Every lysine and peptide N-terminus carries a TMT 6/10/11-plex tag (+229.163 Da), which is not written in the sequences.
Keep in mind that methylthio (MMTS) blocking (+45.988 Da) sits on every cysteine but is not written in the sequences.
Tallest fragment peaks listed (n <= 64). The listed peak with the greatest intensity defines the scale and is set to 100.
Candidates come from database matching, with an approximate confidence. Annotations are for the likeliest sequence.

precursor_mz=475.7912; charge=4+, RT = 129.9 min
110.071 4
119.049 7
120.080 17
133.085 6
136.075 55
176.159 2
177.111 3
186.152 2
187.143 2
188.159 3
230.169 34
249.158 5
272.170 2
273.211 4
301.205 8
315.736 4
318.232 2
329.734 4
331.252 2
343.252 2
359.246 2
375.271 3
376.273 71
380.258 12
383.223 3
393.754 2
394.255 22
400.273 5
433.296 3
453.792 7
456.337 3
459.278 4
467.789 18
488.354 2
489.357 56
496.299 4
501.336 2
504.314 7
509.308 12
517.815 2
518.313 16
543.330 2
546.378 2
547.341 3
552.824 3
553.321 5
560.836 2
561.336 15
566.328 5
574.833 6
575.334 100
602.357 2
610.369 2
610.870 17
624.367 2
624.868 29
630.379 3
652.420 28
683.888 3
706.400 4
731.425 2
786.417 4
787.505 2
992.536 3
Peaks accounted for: 376.273 [y1 +K], 489.357 [y2 +I], 652.420 [y3 +Y], 301.205 [b1 +A], 329.734 [b2 2+ +K], 787.505 [b3 +E], 394.255 [b3 2+], 467.789 [b4 2+ +F], 518.313 [b5 2+ +T], 575.334 [b6 2+ +N], 624.868 [b7 2+ +V], 706.400 [b8 2+ +Y], 359.246 [y1-NH3], 459.278 [b4-NH3 2+], 509.308 [b5-H2O 2+], 566.328 [b6-H2O 2+], 273.211 [a1], 120.080 [imm(F)], 136.075 [imm(Y)], 230.169 [intact tag]
Interpretation: AKEFTNVYIK - confident
Mods: only the fixed ones; Elemental formula: C81[13C]12H149N16[15N]3O22; Calculated mass: 1899.1438 Da; Error: -4.3 ppm; Share of listed intensity explained: 74%; Bonds covered: 9 of 9; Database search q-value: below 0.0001; Residues whose order the peaks leave open: none

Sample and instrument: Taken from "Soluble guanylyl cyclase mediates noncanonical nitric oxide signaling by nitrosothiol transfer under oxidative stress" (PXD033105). Species in the dataset: Mus musculus and Rattus norvegicus. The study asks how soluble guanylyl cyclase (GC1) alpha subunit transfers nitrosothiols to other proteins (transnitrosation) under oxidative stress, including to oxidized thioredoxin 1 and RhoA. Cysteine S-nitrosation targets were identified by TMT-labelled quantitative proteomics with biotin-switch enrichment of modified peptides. Cleaved with trypsin. Recorded on Q Exactive HF.